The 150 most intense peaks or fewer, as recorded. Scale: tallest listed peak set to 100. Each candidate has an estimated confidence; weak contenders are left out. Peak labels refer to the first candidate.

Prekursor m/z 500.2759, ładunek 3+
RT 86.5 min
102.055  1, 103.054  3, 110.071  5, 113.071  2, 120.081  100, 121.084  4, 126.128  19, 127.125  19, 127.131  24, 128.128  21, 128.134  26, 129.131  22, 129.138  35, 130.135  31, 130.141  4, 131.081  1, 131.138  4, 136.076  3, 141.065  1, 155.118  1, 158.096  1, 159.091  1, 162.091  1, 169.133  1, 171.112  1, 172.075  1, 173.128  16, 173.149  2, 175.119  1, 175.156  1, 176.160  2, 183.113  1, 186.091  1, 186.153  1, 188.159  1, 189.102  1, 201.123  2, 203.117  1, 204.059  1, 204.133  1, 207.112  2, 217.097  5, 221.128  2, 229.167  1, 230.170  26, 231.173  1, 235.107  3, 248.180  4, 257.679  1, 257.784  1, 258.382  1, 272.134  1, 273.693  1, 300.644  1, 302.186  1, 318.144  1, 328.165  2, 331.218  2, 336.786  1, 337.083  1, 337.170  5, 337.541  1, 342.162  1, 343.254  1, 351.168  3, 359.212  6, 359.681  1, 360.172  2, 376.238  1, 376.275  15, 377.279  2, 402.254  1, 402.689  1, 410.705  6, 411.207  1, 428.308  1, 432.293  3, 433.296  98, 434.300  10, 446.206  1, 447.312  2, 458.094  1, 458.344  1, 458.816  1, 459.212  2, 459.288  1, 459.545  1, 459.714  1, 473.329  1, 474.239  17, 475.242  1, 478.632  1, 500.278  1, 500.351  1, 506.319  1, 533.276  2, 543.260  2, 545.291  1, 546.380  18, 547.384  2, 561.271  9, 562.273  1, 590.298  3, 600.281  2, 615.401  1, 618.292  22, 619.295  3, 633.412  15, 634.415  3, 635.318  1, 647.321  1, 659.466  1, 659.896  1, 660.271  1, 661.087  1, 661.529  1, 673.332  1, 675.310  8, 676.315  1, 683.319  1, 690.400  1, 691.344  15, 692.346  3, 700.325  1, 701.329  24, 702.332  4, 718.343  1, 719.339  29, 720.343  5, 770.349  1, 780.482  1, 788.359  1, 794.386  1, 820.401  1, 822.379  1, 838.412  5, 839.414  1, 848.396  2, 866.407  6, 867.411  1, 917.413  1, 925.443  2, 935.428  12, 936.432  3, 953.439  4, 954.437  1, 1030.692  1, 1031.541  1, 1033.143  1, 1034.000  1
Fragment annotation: {"102.06": "Imm-E", "120.08": "Imm-F", "121.08": "Imm-F isotope", "126.13": "tag reporter", "127.13": "tag reporter", "127.13": "tag reporter", "128.13": "tag reporter", "128.13": "tag reporter", "129.13": "tag reporter", "129.14": "tag reporter", "130.14": "tag reporter", "130.14": "tag reporter", "131.14": "tag reporter", "171.11": "internal-LG", "173.13": "internal-SL-CO", "183.11": "internal-SL-H2O", "201.12": "internal-SL", "207.11": "internal-FS-CO", "217.10": "internal-FS-H2O", "230.17": "whole tag", "231.17": "whole tag isotope", "235.11": "internal-FS", "273.69": "y3++", "331.22": "a1", "359.21": "b1", "376.28": "y1", "377.28": "y1 isotope", "433.30": "y2", "434.30": "y2 isotope", "474.24": "b2", "475.24": "b2 isotope", "500.28": "parent+++", "533.28": "a3", "543.26": "b3-H2O", "546.38": "y3", "547.38": "y3 isotope", "561.27": "b3", "562.27": "b3 isotope", "590.30": "a4", "600.28": "b4-H2O", "615.40": "y4-H2O", "618.29": "b4", "619.30": "b4 isotope", "633.41": "y4", "634.42": "y4 isotope", "691.34": "a5", "692.35": "a5 isotope", "701.33": "b5-H2O", "702.33": "b5-H2O isotope", "719.34": "b5", "720.34": "b5 isotope", "780.48": "y5", "838.41": "a6", "839.41": "a6 isotope", "848.40": "b6-H2O", "866.41": "b6", "867.41": "b6 isotope", "925.44": "a7", "935.43": "b7-H2O", "936.43": "b7-H2O isotope", "953.44": "b7", "954.44": "b7 isotope"}
First choice: [TMT6plex]-EDSGTFSLGK[TMT6plex] 99%
Chemical formula: C60[13C]8H109N13[15N]2O22
Bonds covered: 9 of 9
Source protein: Interferon-inducible double-stranded RNA-dependent protein kinase activator A (Prkra, Q9WTX2)
Neutral mass: 1497.806 Da

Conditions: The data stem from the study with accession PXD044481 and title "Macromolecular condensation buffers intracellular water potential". The sample derives from Mus musculus. The sample: material: primary lung fibroblasts; tmt channels: control, hypoosmotic, hyperosmotic, low temperature, high temperature (duplicates) mixed in one run. Proteins were cut into peptides with trypsin. MS/MS on Q Exactive, fragmentation by HCD.